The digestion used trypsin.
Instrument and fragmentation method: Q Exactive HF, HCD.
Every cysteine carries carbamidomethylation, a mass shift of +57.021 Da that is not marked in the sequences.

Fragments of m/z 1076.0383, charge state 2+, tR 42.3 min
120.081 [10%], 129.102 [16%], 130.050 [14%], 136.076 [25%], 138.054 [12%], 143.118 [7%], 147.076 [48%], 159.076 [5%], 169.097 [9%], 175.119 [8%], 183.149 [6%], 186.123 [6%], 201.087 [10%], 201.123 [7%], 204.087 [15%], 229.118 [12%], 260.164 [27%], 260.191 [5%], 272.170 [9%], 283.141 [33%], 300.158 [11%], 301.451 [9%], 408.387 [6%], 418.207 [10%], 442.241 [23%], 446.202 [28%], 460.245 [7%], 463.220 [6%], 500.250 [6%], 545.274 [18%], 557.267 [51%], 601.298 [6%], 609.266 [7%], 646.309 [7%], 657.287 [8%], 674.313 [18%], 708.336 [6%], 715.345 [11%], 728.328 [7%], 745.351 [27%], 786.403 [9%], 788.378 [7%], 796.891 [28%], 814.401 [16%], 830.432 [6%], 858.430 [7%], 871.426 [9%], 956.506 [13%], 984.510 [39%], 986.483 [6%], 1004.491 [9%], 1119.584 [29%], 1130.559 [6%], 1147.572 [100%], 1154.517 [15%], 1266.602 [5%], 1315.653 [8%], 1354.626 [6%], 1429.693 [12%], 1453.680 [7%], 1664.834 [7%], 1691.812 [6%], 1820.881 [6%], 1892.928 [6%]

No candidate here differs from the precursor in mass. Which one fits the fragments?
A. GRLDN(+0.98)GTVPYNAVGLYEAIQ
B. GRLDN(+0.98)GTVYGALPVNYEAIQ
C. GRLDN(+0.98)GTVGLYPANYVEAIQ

C, GRLDN(+0.98)GTVGLYPANYVEAIQ.

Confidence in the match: 0.98
Interpreted peaks:
y1 147.076
y2 260.164
y4 460.245
y9 1004.491
b4 442.241
b5 557.267
b7 715.345
b8 814.401
b9 871.426
b10 984.510
b11 1147.572
b13 1315.653
b14 1429.693
b15^2 796.891
b16 1691.812
b17 1820.881
y1-NH3 130.050
y9-H2O 986.483
b11-NH3 1130.559
b15-NH3^2 788.378
a11 1119.584
int(GT) 159.076
int(PA) 169.097
int(EA) 201.087
int(TV) 201.123
int(LD) 229.118
int(PAN) 283.141
int(VEA) 300.158
int(YPAN) 446.202
int(YVEA) 463.220
int(PANYV) 545.274
int(PANYVE) 674.313
imm Y 136.076